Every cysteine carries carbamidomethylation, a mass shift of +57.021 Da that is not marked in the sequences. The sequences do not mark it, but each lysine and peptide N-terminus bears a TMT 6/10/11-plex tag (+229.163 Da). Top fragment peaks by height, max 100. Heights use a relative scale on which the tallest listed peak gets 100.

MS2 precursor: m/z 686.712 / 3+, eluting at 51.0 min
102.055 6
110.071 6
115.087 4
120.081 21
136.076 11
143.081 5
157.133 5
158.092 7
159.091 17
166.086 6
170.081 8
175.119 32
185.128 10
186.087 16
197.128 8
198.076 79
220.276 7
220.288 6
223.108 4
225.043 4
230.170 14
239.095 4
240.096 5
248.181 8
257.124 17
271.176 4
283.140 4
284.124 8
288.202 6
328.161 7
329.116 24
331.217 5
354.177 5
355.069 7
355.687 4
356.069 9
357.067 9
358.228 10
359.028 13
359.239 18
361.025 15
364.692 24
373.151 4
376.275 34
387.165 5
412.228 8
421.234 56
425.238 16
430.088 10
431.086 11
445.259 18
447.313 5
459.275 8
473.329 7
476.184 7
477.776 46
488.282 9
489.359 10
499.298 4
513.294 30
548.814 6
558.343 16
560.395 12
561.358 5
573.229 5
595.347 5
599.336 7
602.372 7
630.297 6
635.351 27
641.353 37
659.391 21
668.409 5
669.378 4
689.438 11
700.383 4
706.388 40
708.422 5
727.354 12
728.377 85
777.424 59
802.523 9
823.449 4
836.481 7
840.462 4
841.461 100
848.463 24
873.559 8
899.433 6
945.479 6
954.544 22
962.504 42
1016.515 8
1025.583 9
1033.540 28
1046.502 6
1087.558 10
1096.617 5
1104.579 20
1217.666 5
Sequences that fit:
  QSPGELLAANAAAFEAIR: 99%
PTMs: only the fixed ones; Molecular formula: C88[13C]4H149N24[15N]O28; Calculated monoisotopic mass: 2057.1108 Da; Share of listed intensity explained: 49%; Backbone bonds with an ion: 16 of 17; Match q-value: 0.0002
Assigned peaks:
| m/z | ion |
|---|---|
| 102.055 | Imm-E |
| 115.087 | internal-AA-CO |
| 120.081 | Imm-F |
| 143.081 | internal-AA |
| 157.133 | internal-LA-CO |
| 158.092 | y1-NH3 |
| 175.119 | y1 |
| 185.128 | internal-LA |
| 186.087 | internal-AN |
| 230.170 | intact tag |
| 257.124 | internal-AAN |
| 271.176 | y2-NH3 |
| 284.124 | internal-PGE |
| 288.202 | y2 |
| 328.161 | internal-AANA |
| 358.228 | b1 |
| 359.239 | y3 |
| 445.259 | b2 |
| 488.282 | y4 |
| 599.336 | b4 |
| 635.351 | y5 |
| 700.383 | a5 |
| 706.388 | y6 |
| 728.377 | b5 |
| 777.424 | y7 |
| 823.449 | b6-H2O |
| 841.461 | b6 |
| 848.463 | y8 |
| 945.479 | y9-NH3 |
| 954.544 | b7 |
| 962.504 | y9 |
| 1016.515 | y10-NH3 |
| 1025.583 | b8 |
| 1033.540 | y10 |
| 1087.558 | y11-NH3 |
| 1096.617 | b9 |
| 1104.579 | y11 |
| 1217.666 | y12 |

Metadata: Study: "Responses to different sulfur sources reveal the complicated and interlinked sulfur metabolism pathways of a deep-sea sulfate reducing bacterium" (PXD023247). Sample: Oceanidesulfovibrio marinus. Conditions of this sample: run type: fraction series; strain: CS1; material: cells. Protease for the digest: trypsin. Fragmentation: HCD; instrument: Q Exactive Plus.